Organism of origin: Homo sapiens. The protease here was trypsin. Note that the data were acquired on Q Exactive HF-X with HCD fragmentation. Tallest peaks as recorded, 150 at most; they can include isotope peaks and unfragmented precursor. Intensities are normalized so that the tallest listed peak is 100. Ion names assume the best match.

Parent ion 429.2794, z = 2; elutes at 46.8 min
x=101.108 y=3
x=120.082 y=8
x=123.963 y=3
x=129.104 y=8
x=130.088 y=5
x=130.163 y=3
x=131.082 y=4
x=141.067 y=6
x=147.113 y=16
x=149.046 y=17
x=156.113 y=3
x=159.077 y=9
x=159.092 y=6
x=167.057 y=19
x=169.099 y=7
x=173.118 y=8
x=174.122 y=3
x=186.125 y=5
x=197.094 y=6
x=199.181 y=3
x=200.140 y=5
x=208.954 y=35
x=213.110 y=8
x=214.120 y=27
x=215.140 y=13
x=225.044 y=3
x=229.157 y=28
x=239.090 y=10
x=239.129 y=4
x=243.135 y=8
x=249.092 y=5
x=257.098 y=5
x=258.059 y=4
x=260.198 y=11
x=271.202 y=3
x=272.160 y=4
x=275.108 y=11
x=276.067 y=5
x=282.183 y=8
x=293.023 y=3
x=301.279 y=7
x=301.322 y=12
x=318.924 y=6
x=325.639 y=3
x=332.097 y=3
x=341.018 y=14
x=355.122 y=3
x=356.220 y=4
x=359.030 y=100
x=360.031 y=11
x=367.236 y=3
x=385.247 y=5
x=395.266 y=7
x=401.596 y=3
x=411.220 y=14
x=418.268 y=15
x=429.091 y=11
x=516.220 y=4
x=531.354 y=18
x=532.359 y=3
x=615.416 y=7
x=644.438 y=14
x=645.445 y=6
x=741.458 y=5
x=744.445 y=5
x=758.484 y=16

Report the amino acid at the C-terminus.
Lysine (K)

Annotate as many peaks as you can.
imm(K) (101.108), y1-H2O (129.104), y1-NH3 (130.088), y1 (147.113), a2 (186.125), b2-NH3 (197.094), b2 (214.120), y2 (260.198), internal LSA (272.160), internal LLSA (385.247), y4 (418.268), y5 (531.354), y5 iso1 (532.359), y6 (644.438), y6 iso1 (645.445), y7-NH3 (741.458), y7 (758.484)

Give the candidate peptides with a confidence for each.
VNLLSAIK, very high